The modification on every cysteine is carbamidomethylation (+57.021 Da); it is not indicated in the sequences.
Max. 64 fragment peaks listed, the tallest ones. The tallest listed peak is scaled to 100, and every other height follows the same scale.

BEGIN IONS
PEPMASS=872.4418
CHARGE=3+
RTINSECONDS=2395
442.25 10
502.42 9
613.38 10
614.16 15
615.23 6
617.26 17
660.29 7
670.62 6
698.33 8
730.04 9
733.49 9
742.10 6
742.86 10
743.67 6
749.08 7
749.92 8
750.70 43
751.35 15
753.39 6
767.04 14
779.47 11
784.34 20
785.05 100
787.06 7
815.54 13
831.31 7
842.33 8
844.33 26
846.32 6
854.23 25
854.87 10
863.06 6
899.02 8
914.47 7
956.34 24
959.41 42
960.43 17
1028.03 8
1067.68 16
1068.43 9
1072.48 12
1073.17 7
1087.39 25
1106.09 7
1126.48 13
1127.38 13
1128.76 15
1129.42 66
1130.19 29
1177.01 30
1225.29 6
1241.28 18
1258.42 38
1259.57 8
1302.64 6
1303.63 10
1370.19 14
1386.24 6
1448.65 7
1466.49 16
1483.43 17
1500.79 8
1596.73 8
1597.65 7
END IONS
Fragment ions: 750.70 -> y13^2, 730.04 -> b14^2, 1072.48 -> y19-H2O^2
Likeliest peptide: LALRPTSETM[Oxidation]IGTAFGDWINSYR
Posterior probability: 45%
Could also be: YVPDGGPAGGDGGRGGSIIFEVDPGLR [15%]

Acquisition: The sample originates from Trichococcus patagoniensis. Digestion of the proteins employed trypsin. Mass spectrometer: LTQ Orbitrap. Fragmentation method: CID. Fragment masses are of low resolution, good to about 0.5 m/z.